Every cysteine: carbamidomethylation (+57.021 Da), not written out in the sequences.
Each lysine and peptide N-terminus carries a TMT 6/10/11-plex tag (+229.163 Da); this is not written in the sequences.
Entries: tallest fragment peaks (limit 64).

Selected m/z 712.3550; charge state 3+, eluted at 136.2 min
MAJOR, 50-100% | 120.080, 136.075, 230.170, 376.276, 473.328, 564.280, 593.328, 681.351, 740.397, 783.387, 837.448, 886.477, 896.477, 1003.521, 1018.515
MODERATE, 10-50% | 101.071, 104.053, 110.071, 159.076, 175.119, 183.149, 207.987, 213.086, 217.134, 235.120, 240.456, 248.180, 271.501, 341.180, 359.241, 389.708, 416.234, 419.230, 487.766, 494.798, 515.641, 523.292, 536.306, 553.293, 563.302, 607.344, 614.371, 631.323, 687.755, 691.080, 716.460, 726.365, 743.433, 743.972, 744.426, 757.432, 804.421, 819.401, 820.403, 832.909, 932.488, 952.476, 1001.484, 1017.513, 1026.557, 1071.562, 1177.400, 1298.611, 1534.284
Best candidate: EGFYGLSAEDPFGCK
Match confidence: 99%
Elemental formula: C91[13C]8H145N19[15N]2O29S | Precursor error: -0.7 ppm | Explained intensity: 39% | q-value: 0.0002 | From protein: Laminin subunit beta 1 (LAMB1, A0ABI7X5Y1) | Protein positions: 442-456 | Residues the ladder does not order: E1-G2, S7-E9
Peak annotations: 120.080 imm. F; 136.075 imm. Y; 230.170 tag ion; 376.276 y1; 416.234 b2; 419.230 y5++; 536.306 y2; 563.302 b3; 593.328 y3; 726.365 b4; 740.397 y4; 783.387 b5; 837.448 y5; 896.477 b6; 952.476 y6; 1298.611 b10

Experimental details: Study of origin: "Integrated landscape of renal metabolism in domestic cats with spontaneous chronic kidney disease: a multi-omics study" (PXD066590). Source organism: Felis catus. Recorded for this sample: material: kidney medulla. Digest: trypsin. Note that the instrument was Orbitrap Fusion Lumos.